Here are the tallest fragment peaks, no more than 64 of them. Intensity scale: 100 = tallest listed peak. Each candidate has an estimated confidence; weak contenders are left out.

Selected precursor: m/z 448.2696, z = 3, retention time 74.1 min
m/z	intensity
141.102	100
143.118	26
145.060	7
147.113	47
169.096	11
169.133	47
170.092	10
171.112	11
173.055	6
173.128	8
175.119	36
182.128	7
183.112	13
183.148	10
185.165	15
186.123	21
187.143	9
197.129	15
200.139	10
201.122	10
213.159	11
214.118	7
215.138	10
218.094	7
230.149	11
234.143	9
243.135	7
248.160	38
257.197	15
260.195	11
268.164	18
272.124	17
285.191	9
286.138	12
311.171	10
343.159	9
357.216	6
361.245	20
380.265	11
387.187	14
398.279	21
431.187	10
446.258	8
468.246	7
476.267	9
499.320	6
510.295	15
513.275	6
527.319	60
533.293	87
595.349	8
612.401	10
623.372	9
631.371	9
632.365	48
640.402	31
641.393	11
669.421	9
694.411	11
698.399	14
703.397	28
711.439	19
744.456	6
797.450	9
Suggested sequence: (cam)-KVIELAVGDLTK
Probability correct: 50%
Other possibilities: K(cam)VIELAVGDLTK (confidence 40%)
Too few site-determining ions to place the modification firmly.
From protein: Large ribosomal subunit protein uL5 (rplE, Q1LI49); Location: 49-60
Explained peaks for the leading candidate: 143.118 is internal AV-CO, 145.060 is internal GD-CO, 147.113 is y(1), 171.112 is internal AV, 173.055 is internal GD, 185.165 is internal VI-CO, 186.123 is b(1), 187.143 is internal LT-CO, 197.129 is internal LT-H2O, 213.159 is internal VI, 215.138 is internal LT, 230.149 is y(2)-H2O, 243.135 is internal IE, 248.160 is y(2), 257.197 is a(2), 268.164 is b(2)-NH3, 272.124 is internal VGD, 285.191 is b(2), 286.138 is internal GDL, 343.159 is internal AVGD, 361.245 is y(3), 380.265 is b(3)-H2O, 387.187 is internal GDLT, 398.279 is b(3), 476.267 is y(4), 499.320 is a(4), 510.295 is b(4)-NH3, 527.319 is b(4), 533.293 is y(5), 623.372 is b(5)-NH3, 632.365 is y(6), 640.402 is b(5), 694.411 is b(6)-NH3, 703.397 is y(7), 711.439 is b(6)

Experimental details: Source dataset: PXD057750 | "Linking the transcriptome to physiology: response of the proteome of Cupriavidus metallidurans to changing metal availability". Organism(s): Cupriavidus metallidurans CH34. Conditions of this sample: medium: Tris-buffered mineral salt medium with sodium gluconate. Proteins were cut into peptides with trypsin. MS/MS on Orbitrap Exploris 480, fragmentation by HCD.